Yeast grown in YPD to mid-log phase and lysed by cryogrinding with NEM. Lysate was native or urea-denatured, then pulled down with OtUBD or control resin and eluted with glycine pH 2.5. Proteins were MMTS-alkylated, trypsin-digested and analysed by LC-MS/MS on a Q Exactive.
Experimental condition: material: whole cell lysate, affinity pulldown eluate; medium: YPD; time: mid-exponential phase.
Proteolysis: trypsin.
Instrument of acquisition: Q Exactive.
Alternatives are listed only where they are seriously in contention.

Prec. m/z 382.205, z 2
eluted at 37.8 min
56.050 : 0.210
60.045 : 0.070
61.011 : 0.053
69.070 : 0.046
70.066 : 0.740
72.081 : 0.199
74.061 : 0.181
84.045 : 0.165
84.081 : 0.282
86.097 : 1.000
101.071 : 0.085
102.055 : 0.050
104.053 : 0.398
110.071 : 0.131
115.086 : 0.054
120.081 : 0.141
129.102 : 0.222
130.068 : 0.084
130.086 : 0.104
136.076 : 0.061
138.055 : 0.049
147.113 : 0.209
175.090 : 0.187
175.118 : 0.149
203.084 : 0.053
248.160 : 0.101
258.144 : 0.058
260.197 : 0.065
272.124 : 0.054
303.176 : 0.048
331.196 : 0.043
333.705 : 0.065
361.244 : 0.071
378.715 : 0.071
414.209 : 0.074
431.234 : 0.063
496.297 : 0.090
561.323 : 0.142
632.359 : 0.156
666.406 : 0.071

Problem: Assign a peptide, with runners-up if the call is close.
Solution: {"MAAELTK": 0.99}

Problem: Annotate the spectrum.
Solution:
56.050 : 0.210 [?]
60.045 : 0.070 [?]
61.011 : 0.053 [?]
69.070 : 0.046 [?]
70.066 : 0.740 [?]
72.081 : 0.199 [?]
74.061 : 0.181 [T immonium]
84.045 : 0.165 [E-H2O immonium]
84.081 : 0.282 [K-NH3 immonium]
86.097 : 1.000 [L/I immonium]
101.071 : 0.085 [?]
102.055 : 0.050 [E immonium]
104.053 : 0.398 [M immonium]
110.071 : 0.131 [?]
115.086 : 0.054 [?]
120.081 : 0.141 [?]
129.102 : 0.222 [y1-H2O]
130.068 : 0.084 [?]
130.086 : 0.104 [y1-NH3]
136.076 : 0.061 [?]
138.055 : 0.049 [?]
147.113 : 0.209 [y1]
175.090 : 0.187 [a2]
175.118 : 0.149 [?]
203.084 : 0.053 [b2]
248.160 : 0.101 [y2]
258.144 : 0.058 [?]
260.197 : 0.065 [?]
272.124 : 0.054 [int AAE]
303.176 : 0.048 [?]
331.196 : 0.043 [?]
333.705 : 0.065 [?]
361.244 : 0.071 [y3]
378.715 : 0.071 [?]
414.209 : 0.074 [?]
431.234 : 0.063 [?]
496.297 : 0.090 [?]
561.323 : 0.142 [y5]
632.359 : 0.156 [y6]
666.406 : 0.071 [?]

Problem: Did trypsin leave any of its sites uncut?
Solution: No, none.

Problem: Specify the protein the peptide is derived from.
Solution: Dimethyladenosine transferase (DIM1, P41819), residues 90 to 96.

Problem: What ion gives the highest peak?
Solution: The peak at m/z 86.097 comes from L/I immonium, that is, the immonium ion of leucine or isoleucine.